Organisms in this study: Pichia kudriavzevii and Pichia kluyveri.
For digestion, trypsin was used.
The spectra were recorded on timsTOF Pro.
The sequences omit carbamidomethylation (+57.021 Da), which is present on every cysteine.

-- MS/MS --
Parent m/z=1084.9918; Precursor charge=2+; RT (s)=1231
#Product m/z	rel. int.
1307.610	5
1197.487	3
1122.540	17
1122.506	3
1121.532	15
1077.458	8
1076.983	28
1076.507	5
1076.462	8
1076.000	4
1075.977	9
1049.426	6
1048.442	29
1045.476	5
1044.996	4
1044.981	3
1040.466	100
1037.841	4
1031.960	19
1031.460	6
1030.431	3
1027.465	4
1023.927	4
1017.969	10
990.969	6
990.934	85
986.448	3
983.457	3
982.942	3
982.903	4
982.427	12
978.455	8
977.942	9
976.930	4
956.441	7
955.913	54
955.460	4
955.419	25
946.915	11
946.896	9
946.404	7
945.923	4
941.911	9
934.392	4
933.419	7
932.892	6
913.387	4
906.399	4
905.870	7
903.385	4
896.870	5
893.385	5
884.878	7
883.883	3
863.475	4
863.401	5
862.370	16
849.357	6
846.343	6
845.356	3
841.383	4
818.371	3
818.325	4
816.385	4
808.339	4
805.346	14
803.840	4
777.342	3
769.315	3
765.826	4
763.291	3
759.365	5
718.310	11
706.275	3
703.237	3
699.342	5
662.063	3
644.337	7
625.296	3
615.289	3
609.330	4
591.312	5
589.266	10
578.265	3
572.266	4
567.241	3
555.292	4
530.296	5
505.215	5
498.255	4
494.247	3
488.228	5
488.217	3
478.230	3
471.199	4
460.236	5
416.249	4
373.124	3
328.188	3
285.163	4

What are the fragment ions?
416.249 (y5), 530.296 (y6 +N), 644.337 (y7 +N), 759.365 (y8 +D), 816.385 (y9 +G), 1121.532 (y12 +PHA), 1307.610 (y13 +W), 841.383 (y17²⁺), 977.942 (y19²⁺ +LC), 1027.465 (y20²⁺ +V), 328.188 (b3 +DVL), 488.217 (b4 +C), 589.266 (b5 +T), 718.310 (b6 +E), 805.346 (b7 +S), 862.370 (b8 +G), 1048.442 (b9 +W), 905.870 (b17²⁺), 955.419 (b18²⁺ +V), 990.934 (b19²⁺ +A), 1040.466 (b20²⁺ +V), 1030.431 (b9-H2O), 896.870 (b17-H2O²⁺), 946.404 (b18-H2O²⁺), 946.896 (b18-NH3²⁺), 982.427 (b19-NH3²⁺), 1031.460 (b20-H2O²⁺), 1031.960 (b20-NH3²⁺), 777.342 (a7), 1075.977 (parent-H2O²⁺), 1076.462 (parent-NH3²⁺), 955.913 (b18²⁺ iso1), 1122.540 (y12 iso1)

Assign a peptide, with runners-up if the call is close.
DVLCTESGWPHAGDNNGVAVA
ID confidence: 99%

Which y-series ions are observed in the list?
y5, y6, y7, y8, y9, y12, y13, y17, y19 and y20.